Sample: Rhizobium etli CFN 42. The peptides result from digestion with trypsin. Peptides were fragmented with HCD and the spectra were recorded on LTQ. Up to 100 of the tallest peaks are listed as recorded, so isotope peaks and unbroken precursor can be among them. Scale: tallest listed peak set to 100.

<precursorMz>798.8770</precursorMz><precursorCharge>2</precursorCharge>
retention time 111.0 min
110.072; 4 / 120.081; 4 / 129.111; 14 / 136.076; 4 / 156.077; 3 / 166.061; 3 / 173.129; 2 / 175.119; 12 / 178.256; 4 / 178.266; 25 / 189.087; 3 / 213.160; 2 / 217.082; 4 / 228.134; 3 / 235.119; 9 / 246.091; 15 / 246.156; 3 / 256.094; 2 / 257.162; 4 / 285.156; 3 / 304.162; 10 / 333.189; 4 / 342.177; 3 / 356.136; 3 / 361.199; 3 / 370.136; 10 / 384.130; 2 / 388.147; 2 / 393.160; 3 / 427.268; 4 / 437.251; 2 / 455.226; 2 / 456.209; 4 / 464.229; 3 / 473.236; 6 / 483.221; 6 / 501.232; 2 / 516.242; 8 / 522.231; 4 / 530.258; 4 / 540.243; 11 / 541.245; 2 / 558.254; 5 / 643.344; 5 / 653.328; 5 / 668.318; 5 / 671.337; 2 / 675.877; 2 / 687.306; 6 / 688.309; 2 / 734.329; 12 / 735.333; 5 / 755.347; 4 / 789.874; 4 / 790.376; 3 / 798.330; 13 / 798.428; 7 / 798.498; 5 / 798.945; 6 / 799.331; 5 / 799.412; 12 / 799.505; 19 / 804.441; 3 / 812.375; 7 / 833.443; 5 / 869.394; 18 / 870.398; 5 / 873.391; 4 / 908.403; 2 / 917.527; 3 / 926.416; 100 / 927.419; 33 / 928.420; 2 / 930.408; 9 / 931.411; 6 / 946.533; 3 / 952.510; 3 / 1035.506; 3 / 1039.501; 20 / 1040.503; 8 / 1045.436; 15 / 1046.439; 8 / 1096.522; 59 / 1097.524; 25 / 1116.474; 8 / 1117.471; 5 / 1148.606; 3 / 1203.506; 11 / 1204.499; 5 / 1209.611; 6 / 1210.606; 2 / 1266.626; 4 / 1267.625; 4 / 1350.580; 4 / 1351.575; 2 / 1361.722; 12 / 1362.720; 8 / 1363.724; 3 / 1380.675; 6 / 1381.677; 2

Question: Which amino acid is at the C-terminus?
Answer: Arginine, i.e. R.

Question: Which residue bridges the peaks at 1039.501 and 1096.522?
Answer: A residue mass of 57.021, that of glycine (G), matches the observed gap of 57.021.

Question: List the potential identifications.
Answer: SEGGGLGIGGGSGFMSAR - 99%

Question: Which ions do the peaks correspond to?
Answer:
120.081: immonium F
175.119: y1
189.087: a2
217.082: b2
228.134: int GGL
246.156: y2
256.094: b3-H2O
285.156: int GGGL
333.189: y3
370.136: b5-H2O
388.147: b5
464.229: y4
473.236: a6
483.221: b6-H2O
501.232: b6
530.258: a7
540.243: b7-H2O
541.245: b7-H2O isotope
558.254: b7
643.344: a8
653.328: b8-H2O
668.318: y6
671.337: b8
755.347: y7
789.874: precursor-H2O++
790.376: precursor-H2O++ isotope
812.375: y8
869.394: y9
870.398: y9 isotope
908.403: y10-H2O
926.416: y10
927.419: y10 isotope
928.420: y10 2nd isotope
1039.501: y11
1040.503: y11 isotope
1096.522: y12
1097.524: y12 isotope
1209.611: y13
1210.606: y13 isotope
1266.626: y14
1267.625: y14 isotope
1380.675: y16
1381.677: y16 isotope

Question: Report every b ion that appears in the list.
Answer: b2, b5, b6, b7 and b8.

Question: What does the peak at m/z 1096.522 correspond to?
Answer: m/z 1096.522, ion y12, the last 12 residues (GIGGGSGFMSAR), charge 1+.

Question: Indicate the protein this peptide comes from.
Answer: Protein-export membrane protein SecG (secG, Q2K870), residues 25 to 42.

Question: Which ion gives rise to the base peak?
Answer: m/z 926.416 is labelled y10, which refers to the last 10 residues (GGGSGFMSAR), charge 1+.